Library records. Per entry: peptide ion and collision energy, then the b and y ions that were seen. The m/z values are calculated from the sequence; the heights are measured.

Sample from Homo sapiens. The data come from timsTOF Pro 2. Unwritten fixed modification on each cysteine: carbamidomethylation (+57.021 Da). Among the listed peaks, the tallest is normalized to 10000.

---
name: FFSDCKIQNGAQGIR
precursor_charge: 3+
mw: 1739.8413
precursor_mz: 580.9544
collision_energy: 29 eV
mz_values: [544.320, 1244.653, 723.860, 622.830, 715.385, 601.342, 542.815, 843.443, 473.283]
intensity_values: [10000, 4939, 4338, 4097, 3013, 2651, 2529, 2529, 1445]
ion: ["y5", "y11", "y13 2+", "y11 2+", "y7", "y6", "y10 2+", "y8", "y4"]

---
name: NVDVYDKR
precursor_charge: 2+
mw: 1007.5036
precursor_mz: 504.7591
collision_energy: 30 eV
mz_values: [795.400, 303.214, 581.304, 680.373, 591.277, 329.146, 418.241, 894.468]
intensity_values: [10000, 6729, 5479, 5386, 4807, 2981, 2595, 2019]
ion: ["y6", "y2", "y4", "y5", "b5", "b3", "y3", "y7"]

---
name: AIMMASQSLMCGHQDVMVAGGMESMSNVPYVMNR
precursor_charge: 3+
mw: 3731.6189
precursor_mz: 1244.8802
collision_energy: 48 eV
mz_values: [933.453, 1500.652, 1400.594, 878.455, 1218.519, 1477.627, 946.403, 1297.603, 420.202, 682.334, 779.387, 1031.456, 1079.530, 1255.058, 992.498, 316.169, 1064.494, 1426.645]
intensity_values: [10000, 9038, 8462, 8271, 7310, 5771, 5576, 5576, 5386, 5386, 4424, 4424, 4038, 3845, 2886, 2115, 1923, 1923]
ion: ["b9", "y27 2+", "y25 2+", "y7", "b23 2+", "b28 2+", "b17 2+", "y11", "y3", "y5", "y6", "b19 2+", "y9", "y23 2+", "y8", "b3", "b10", "y12"]

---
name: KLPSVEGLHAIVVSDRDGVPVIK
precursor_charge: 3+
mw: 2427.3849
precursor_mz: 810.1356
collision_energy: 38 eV
mz_values: [1094.110, 481.277, 715.922, 734.430, 442.272, 516.795, 1002.068, 1396.816, 1045.584, 1085.105, 456.318, 260.197, 242.186, 727.435, 612.408, 1085.595, 987.044, 1150.652, 672.406, 888.012, 573.338, 952.534, 1032.584, 1283.732, 525.340, 802.960, 622.872, 824.488, 1141.647, 1467.853]
intensity_values: [10000, 8555, 7666, 6333, 6221, 6001, 5557, 5557, 5332, 5332, 5000, 4888, 4556, 4556, 4221, 3999, 3889, 2888, 2556, 2556, 2444, 2444, 2333, 1555, 1222, 1222, 1111, 1111, 1111, 1111]
ion: ["y21 2+", "b9 2+", "b14 2+", "y14 2+", "y8 2+", "b10 2+", "y19 2+", "y13", "y20 2+", "b21 2+", "y4", "y2", "b2", "y7", "y6", "y10", "b19 2+", "y22 2+", "b13 2+", "y17 2+", "b11 2+", "y18 2+", "b10", "y12", "b5", "y15 2+", "b12 2+", "b8", "b22 2+", "y14"]

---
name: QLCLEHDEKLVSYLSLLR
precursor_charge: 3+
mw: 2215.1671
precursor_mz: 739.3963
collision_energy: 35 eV
mz_values: [988.019, 633.811, 851.499, 683.345, 950.567]
intensity_values: [10000, 9546, 6592, 5908, 5908]
ion: ["y16 2+", "b10 2+", "y7", "b11 2+", "y8"]

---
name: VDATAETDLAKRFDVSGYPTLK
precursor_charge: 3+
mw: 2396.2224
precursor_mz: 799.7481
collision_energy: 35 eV
mz_values: [970.510, 215.103, 1006.028, 767.381, 860.431, 1126.578, 387.187, 286.140, 1092.071, 1069.524, 1149.584, 797.951, 1056.552, 855.465, 458.225, 864.483, 705.891, 458.297, 970.473, 905.989]
intensity_values: [10000, 8955, 8657, 8359, 7461, 7163, 6865, 6416, 6118, 4329, 4180, 3582, 3582, 3433, 3284, 1940, 1791, 1642, 1642, 1493]
ion: ["y17 2+", "b2", "y18 2+", "b14 2+", "b16 2+", "y10", "b4", "b3", "y20 2+", "b20 2+", "y21 2+", "y14 2+", "y19 2+", "y15 2+", "b5", "y8", "y12 2+", "y4", "b18 2+", "y16 2+"]

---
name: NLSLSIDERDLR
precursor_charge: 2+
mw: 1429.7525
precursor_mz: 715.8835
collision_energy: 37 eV
mz_values: [288.203, 743.393, 688.374, 1143.564, 1256.648, 916.485, 803.401, 428.250, 315.166, 1116.601, 1003.517, 1203.633, 559.331]
intensity_values: [10000, 4646, 4253, 3779, 3228, 2913, 2678, 2284, 945, 945, 866, 866, 787]
ion: ["y2", "b7", "y5", "b10", "b11", "y7", "y6", "b4", "b3", "y9", "y8", "y10", "y4"]

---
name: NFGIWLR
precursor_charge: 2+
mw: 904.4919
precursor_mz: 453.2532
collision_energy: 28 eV
mz_values: [644.388, 262.119, 474.282, 587.366, 288.203, 791.456]
intensity_values: [10000, 2786, 2566, 1162, 944, 775]
ion: ["y5", "b2", "y3", "y4", "y2", "y6"]

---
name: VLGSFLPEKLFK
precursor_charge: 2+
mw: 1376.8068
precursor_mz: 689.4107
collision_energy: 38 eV
mz_values: [761.456, 535.360, 1165.662, 1021.608, 213.160, 1108.640, 1231.708, 504.282, 843.461, 874.540, 617.366, 664.403]
intensity_values: [10000, 4436, 3662, 3521, 3450, 2817, 1549, 845, 845, 775, 704, 704]
ion: ["y6", "y4", "y10", "y8", "b2", "y9", "b11", "b5", "b8", "y7", "b6", "y5"]

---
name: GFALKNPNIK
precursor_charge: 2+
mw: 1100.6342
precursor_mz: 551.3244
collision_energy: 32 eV
mz_values: [471.293, 897.552, 631.356, 585.336, 205.097, 713.430, 374.240, 389.218, 826.515, 728.409, 260.197]
intensity_values: [10000, 3728, 3364, 3091, 3000, 2910, 2546, 1909, 1091, 1000, 909]
ion: ["y4", "y8", "b6", "y5", "b2", "y6", "y3", "b4", "y7", "b7", "y2"]

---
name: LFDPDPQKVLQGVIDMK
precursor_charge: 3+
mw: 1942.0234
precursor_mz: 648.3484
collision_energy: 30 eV
mz_values: [393.180, 1040.541, 735.903, 790.413, 261.160, 915.477, 278.153, 376.187, 506.264, 784.429, 841.943]
intensity_values: [10000, 10000, 7998, 7749, 7002, 6250, 3000, 2500, 2500, 2500, 2500]
ion: ["y3", "b9", "y13 2+", "y7", "b2", "y16 2+", "y2", "b3", "y4", "y14 2+", "y15 2+"]

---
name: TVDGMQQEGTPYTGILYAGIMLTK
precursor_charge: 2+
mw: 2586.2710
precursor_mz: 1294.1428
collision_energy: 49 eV
mz_values: [504.212, 1009.575, 733.428, 361.245, 632.271, 1540.844, 492.285, 1408.605, 248.160, 1641.892, 1578.710, 760.329, 662.391, 889.372, 1047.441, 1698.913]
intensity_values: [10000, 7744, 7095, 6934, 6934, 6934, 6772, 5806, 4355, 4194, 3708, 2097, 1936, 1774, 1774, 1613]
ion: ["b5", "y9", "y7", "y3", "b6", "y14", "y4", "b13", "y2", "y15", "b15", "b7", "y6", "b8", "b10", "y16"]

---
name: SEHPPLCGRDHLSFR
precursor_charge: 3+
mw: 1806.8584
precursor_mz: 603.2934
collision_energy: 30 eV
mz_values: [727.870, 679.343, 643.788, 1149.511, 354.141, 821.361, 659.362, 451.194, 796.399, 574.275, 630.817]
intensity_values: [10000, 8960, 7085, 3020, 2605, 2396, 2188, 1354, 1250, 1146, 1146]
ion: ["y12 2+", "y11 2+", "b11 2+", "b10", "b3", "b7", "y5", "b4", "y13 2+", "y9 2+", "y10 2+"]